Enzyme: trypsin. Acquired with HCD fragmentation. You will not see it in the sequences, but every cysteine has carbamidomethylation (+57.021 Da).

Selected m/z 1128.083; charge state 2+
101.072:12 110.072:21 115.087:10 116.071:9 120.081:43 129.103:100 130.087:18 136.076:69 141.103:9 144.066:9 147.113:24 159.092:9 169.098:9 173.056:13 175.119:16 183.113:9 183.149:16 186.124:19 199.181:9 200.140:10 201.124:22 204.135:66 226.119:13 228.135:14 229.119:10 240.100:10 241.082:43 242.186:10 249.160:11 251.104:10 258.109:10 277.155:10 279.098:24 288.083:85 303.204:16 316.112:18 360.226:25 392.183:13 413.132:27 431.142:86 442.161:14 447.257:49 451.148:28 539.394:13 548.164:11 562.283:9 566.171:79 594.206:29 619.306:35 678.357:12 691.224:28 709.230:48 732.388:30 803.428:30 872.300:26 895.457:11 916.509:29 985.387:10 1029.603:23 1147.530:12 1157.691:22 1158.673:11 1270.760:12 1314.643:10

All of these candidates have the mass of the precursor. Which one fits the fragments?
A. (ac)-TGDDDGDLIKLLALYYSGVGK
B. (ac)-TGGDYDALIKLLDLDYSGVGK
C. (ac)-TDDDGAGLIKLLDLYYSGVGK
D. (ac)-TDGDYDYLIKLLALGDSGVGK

The peptide is (ac)-TDGDYDYLIKLLALGDSGVGK (D). For the b and y ions, the match counts are 8 for A, 7 for B, 6 for C and 20 for D.

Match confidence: very likely
Assigned peaks: y(1)+ 147.113 | y(2)+ 204.135 | y(3)+ 303.204 | y(4)+ 360.226 | y(5)+ 447.257 | y(6)+ 562.283 | y(7)+ 619.306 | y(8)+ 732.388 | y(9)+ 803.428 | y(10)+ 916.509 | y(11)+ 1029.603 | y(12)+ 1157.691 | y(13)+ 1270.760 | b(1)+ 144.066 | b(3)+ 316.112 | b(4)+ 431.142 | b(5)+ 594.206 | b(6)+ 709.230 | b(7)+ 872.300 | b(8)+ 985.387 | y(1)-H2O+ 129.103 | y(1)-NH3+ 130.087 | y(2)-H2O+ 186.124 | b(2)-H2O+ 241.082 | b(4)-H2O+ 413.132 | b(6)-H2O+ 691.224 | a(1)+ 116.071 | internal-DG 173.056 | internal-IK 242.186 | internal-YL-CO 249.160 | internal-DY-CO 251.104 | internal-YL 277.155 | internal-DY 279.098 | internal-DGD 288.083 | internal-DYL 392.183 | internal-YDY 442.161 | internal-DGDY 451.148 | Y immonium 136.076